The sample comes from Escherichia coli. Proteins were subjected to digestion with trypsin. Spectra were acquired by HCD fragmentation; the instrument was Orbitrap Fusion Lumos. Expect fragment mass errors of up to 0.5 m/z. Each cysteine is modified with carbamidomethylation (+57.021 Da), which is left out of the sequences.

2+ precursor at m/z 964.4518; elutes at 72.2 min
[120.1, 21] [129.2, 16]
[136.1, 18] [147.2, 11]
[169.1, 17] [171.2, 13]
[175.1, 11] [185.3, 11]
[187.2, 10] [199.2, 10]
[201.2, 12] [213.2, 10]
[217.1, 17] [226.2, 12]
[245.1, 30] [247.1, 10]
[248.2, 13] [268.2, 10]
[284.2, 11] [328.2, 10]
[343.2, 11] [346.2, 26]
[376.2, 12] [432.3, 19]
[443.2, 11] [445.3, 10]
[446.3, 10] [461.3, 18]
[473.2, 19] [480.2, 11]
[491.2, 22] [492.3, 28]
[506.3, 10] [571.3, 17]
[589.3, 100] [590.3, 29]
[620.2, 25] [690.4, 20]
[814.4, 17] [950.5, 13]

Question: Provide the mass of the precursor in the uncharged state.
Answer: Subtract 1.00728 from the m/z and multiply the result by 2: 1926.889 Da.

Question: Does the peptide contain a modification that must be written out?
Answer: Yes. Modification list: cyclisation to pyroglutamate on the N-terminus.

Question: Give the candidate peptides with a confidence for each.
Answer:
1) [Gln->pyro-Glu]-QYTDEYLDNITPPFTK	very high

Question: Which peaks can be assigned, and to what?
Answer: [(120.1, "imm(F)"), (129.2, "y1-H2O+"), (136.1, "imm(Y)"), (147.2, "y1+"), (247.1, "a2+"), (248.2, "y2+"), (376.2, "b3+"), (473.2, "b4-H2O+"), (491.2, "b4+"), (492.3, "y4+"), (571.3, "y5-H2O+"), (589.3, "y5+"), (590.3, "y5+ isotope"), (620.2, "b5+"), (690.4, "y6+")]

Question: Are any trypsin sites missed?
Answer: No.

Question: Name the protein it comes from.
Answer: Constitutive lysine decarboxylase (ldcC, P52095), residues 119 to 134.

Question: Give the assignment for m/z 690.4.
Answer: It is y6+ at m/z 690.4: the last 6 residues (TPPFTK), charge 1+.